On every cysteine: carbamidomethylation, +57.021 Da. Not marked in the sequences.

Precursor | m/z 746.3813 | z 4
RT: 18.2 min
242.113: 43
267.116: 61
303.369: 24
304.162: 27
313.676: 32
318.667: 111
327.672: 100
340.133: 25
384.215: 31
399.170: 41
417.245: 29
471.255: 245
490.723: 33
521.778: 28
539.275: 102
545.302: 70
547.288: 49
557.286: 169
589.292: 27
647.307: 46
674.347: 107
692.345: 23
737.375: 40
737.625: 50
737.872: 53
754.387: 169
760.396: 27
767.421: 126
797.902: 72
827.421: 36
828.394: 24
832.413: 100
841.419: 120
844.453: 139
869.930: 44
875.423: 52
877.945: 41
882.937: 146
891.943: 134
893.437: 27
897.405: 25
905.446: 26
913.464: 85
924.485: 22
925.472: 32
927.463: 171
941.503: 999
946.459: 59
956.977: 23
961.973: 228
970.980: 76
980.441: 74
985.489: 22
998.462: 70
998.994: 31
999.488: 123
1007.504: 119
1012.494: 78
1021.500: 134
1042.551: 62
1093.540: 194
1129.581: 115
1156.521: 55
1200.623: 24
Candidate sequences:
1) RMAPTPIPTRSPSDSSTASTPVAEQIER [confident, 99%]
Share of listed intensity explained: 70% | Cleavages seen: 15 of 27 | From protein: Drebrin (DBN1, Q16643) | Location: 327-354 | Species: Homo sapiens
Ions assigned:
| m/z | ion |
|---|---|
| 304.162 | y2 |
| 318.667 | b6-H2O++ |
| 327.672 | b6++ |
| 384.215 | b7++ |
| 417.245 | y3 |
| 471.255 | y8++ |
| 521.778 | y9++ |
| 539.275 | b5-H2O |
| 545.302 | y4 |
| 557.286 | b5 |
| 674.347 | y5 |
| 754.387 | b14++ |
| 767.421 | b7 |
| 797.902 | b15++ |
| 827.421 | y7-NH3 |
| 832.413 | b16-H2O++ |
| 841.419 | b16++ |
| 844.453 | y7 |
| 882.937 | b17-H2O++ |
| 891.943 | b17++ |
| 924.485 | y8-NH3 |
| 927.463 | b18++ |
| 941.503 | y8 |
| 961.973 | b19-H2O++ |
| 970.980 | b19++ |
| 1012.494 | b20-H2O++ |
| 1021.500 | b20++ |
| 1042.551 | y9 |
| 1129.581 | y10 |
| 1200.623 | y11 |

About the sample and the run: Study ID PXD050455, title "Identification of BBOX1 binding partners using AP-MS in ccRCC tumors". Species sampled: Homo sapiens. Sample conditions: material: cell-derived xenograft tumor; extract: HA-agarose immunoprecipitate, tryptic digest. Protease used: trypsin. Acquired on Q Exactive HF with HCD.